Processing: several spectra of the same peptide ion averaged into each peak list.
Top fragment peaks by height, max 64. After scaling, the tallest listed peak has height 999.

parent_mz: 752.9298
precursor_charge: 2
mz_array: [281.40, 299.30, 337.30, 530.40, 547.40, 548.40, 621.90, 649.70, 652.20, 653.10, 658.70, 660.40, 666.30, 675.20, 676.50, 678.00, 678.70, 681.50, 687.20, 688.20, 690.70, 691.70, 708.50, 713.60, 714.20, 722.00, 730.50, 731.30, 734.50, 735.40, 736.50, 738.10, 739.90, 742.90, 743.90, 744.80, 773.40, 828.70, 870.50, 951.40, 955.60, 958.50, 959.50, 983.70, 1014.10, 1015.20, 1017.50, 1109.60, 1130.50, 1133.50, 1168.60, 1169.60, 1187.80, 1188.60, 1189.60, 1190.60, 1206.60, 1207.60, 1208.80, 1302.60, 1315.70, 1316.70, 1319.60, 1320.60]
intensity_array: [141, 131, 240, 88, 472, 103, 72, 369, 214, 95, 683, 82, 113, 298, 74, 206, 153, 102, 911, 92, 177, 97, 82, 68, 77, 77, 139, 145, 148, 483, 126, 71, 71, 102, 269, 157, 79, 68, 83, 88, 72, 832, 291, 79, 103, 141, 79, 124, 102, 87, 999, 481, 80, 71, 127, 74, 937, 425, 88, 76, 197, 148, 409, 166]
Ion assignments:
547.40,y5
660.40,y6 +L
955.60,y9 +PTP
1109.60,y11 +PG
1206.60,y12 +P
1319.60,y13 +L
958.50,b10
1168.60,b12 +PI
1315.70,b13 +F
1189.60,y12-NH3
1302.60,y13-NH3
731.30,b8-NH3
743.90,precursor-H2O 2+
548.40,y5 13C
959.50,b10 13C
1169.60,b12 13C
1190.60,y12-NH3 13C
1207.60,y12 13C
1316.70,b13 13C
1320.60,y13 13C
ID: GKLPPGPTPLPIFGN
Confidence: 99%
Alternative assignments: n/a
Mods: none
Elemental formula: C72H113N17O18
Theoretical neutral mass: 1503.8449 Da
Bond coverage: 8 of 14
Source protein: Cytochrome P450 2C12, female-specific (Cyp2c12, P11510)
Position in protein: 27-41
Stretches of unproven order: G1-K2, P5-G6, P7-P9, P11-I12, G14-N15

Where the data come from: The material is from Rattus norvegicus. Ions fragmented via CID. Fragments were measured at unit resolution, so match them within 0.5 m/z.